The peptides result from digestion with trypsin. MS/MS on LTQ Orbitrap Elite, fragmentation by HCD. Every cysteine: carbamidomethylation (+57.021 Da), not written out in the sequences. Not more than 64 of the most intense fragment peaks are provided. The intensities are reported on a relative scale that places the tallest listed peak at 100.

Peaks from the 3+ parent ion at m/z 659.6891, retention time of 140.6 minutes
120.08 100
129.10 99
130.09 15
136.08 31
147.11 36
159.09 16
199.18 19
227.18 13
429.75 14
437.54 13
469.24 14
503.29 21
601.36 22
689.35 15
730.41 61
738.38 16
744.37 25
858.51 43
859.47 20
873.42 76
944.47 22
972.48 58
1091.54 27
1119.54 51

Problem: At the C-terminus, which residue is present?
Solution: Residue: lysine (K).

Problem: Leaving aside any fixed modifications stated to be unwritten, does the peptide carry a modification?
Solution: Yes, this peptide has cyclisation to pyroglutamate on the N-terminus.

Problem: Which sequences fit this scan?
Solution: (-17.03)-QFSRIEEVFKEVQNLK
Chance of being right: 99%

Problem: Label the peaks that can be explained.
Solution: 120.08: F immonium | 129.10: y_1-H2O | 130.09: y_1-NH3 | 147.11: y_1 | 429.75: y_7 2+ | 503.29: y_8 2+ | 730.41: y_6 | 738.38: b_12 2+ | 744.37: b_6 | 858.51: y_7 | 873.42: b_7 | 944.47: a_8 | 972.48: b_8 | 1119.54: b_9

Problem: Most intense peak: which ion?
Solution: The identity of the m/z 120.08 peak is F immonium: the immonium ion of phenylalanine.

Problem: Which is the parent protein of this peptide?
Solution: Fibroleukin (FGL2, Q14314), residues 71 to 86.

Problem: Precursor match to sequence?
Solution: m/z (calc) = 659.6862; error = +4.4 ppm.

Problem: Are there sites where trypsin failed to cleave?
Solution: Total missed: 2 (after R4 and K10).